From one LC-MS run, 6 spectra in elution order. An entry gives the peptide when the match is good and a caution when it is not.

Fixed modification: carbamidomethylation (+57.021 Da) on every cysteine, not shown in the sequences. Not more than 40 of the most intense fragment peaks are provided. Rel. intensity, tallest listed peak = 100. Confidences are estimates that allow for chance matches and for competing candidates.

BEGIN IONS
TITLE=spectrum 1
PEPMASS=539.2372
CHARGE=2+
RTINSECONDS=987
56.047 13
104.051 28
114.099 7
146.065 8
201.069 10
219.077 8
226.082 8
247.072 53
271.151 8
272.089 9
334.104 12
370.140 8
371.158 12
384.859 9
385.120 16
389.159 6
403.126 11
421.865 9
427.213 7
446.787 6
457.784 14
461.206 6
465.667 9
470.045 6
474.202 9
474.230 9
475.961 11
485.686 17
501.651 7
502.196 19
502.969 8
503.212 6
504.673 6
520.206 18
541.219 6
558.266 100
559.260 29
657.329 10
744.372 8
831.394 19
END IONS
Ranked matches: {"MDSSVPGDNR": "99%"}
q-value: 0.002
Measured neutral mass: 1076.460 Da
Explained peaks:
immonium M 104.05
a2 219.08
b2 247.07
y2-H2O 271.15
b3 334.10
b4-H2O 403.13
y4 461.21
b5-H2O 502.20
b5 520.21
y5 558.27
y6 657.33
y7 744.37
y8 831.39

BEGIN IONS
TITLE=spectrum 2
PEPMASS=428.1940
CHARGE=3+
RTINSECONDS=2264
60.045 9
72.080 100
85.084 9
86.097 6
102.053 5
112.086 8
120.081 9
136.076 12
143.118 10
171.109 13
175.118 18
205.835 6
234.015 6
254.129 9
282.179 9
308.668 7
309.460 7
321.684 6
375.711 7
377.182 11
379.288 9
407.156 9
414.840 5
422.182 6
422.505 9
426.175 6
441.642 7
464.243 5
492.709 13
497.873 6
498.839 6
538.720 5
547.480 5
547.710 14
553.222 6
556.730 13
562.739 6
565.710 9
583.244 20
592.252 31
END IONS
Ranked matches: {"VAEDDGEQILR, carrying a potassium ion in place of a proton (+37.956 Da) at an undetermined site": "35%", "something unlisted": "65%"}
Measured neutral mass: 1281.560 Da
Explained peaks:
immonium V 72.08
immonium L/I 86.10
immonium R-NH3 112.09
a2 143.12
y1 175.12
y6++ 377.18
parent-H2O+++ 422.18
y9++ 556.73
y10-H2O++ 583.24
y10++ 592.25

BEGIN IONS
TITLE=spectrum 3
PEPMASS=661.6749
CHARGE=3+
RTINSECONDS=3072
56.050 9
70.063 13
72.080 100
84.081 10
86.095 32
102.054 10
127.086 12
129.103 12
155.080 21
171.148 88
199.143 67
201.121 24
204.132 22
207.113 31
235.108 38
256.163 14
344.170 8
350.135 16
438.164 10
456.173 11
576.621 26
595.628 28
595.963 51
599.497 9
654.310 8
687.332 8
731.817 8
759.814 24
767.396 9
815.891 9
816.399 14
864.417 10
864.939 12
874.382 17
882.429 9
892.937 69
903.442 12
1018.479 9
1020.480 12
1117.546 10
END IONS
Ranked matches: {"VVGPDGEVIVN(deam)GEEIRDGK": "90%"}
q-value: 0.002
Measured neutral mass: 1982.003 Da
Explained peaks:
immonium P 70.06
immonium V 72.08
immonium K-NH3 84.08
immonium L/I 86.10
immonium E 102.05
int GP-CO 127.09
y1-H2O 129.10
int GP 155.08
a2 171.15
b2 199.14
y2 204.13
b3 256.16
b7 654.31
y15++ 815.89
y15++ M+1 816.40
y16++ 864.42
y17++ 892.94
y8 903.44
y9 1018.48
y10 1117.55

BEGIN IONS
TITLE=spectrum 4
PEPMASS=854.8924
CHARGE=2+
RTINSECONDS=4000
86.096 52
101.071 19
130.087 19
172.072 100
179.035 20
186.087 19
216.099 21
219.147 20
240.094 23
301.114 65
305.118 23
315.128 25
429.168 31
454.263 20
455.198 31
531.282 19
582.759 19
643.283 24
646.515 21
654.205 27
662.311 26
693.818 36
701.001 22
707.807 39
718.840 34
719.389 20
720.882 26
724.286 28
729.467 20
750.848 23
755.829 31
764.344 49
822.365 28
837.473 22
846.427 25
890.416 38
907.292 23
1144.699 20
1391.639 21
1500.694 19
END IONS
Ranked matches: {"NGEQYNLHIGQCIY": "99%"}
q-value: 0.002
Measured neutral mass: 1707.770 Da
Explained peaks:
immonium L/I 86.10
immonium Q 101.07
b2 172.07
b3 301.11
int GEQ 315.13
b4 429.17
y3 455.20
b12++ 707.81
b13-NH3++ 755.83
b13++ 764.34
y7 890.42
y11-NH3 1391.64

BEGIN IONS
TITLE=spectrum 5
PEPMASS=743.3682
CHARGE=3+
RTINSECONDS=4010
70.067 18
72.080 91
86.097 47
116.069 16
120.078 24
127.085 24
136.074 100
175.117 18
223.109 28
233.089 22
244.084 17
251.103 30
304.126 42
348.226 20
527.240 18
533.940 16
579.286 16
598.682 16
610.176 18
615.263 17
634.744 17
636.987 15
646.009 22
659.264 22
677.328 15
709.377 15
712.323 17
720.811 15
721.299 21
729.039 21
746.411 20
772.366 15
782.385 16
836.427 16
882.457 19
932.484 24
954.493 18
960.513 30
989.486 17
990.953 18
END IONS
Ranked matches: {"YSATAK(carb)FGGQDVDVYVHVTK": "40%", "something unlisted": "60%"}
Measured neutral mass: 2227.083 Da
Explained peaks:
immonium V 72.08
y2-NH3++ 116.07
immonium F 120.08
immonium Y 136.07
a2 223.11
b2-H2O 233.09
b2 251.10
b3-H2O 304.13
y10-NH3++ 579.29
y6 746.41
y14++ 782.39
y8 960.51
y18++ 989.49
b18++ 990.95

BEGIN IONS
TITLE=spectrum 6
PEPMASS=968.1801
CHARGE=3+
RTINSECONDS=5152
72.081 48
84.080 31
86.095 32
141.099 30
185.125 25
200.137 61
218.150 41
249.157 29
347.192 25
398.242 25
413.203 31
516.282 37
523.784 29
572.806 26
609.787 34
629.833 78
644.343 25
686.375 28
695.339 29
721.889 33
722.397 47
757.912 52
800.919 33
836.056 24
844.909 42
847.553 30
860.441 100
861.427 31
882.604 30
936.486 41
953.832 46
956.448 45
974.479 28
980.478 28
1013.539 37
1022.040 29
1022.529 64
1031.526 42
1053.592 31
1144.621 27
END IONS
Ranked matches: {"YGVEMRPLVVNLAASGDVK(carb)PSDITEAK": "40%", "something unlisted": "60%"}
Measured neutral mass: 2901.518 Da
Explained peaks:
immonium V 72.08
immonium K-NH3 84.08
immonium L/I 86.10
y2-H2O 200.14
y2 218.15
y3 347.19
int VNLA 398.24
int PSDI 413.20
b10++ 572.81
b11++ 629.83
b12++ 686.38
y13++ 695.34
b13++ 721.89
b15++ 800.92
y8 860.44
b18++ 936.49
y9-H2O 1013.54
b19++ 1022.04
y9 1031.53
b10 1144.62

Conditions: The sample under study is from Haloferax mediterranei ATCC 33500. Recorded for this sample: strain: R-4 (ATCC 33500); material: membrane fraction (detergent micelles); genotype: wild type; treatment: anaerobic with 50 mM nitrate (denitrifying); time: 6 days anaerobic incubation; medium: 20% salt water with 0.5% yeast extract; extract: Triton X-100 solubilised membrane proteins; method: reversed-phase peptide LC, positive ESI QTOF, Auto MS/MS. Digestion protease: trypsin. Fragment ions were generated by CID.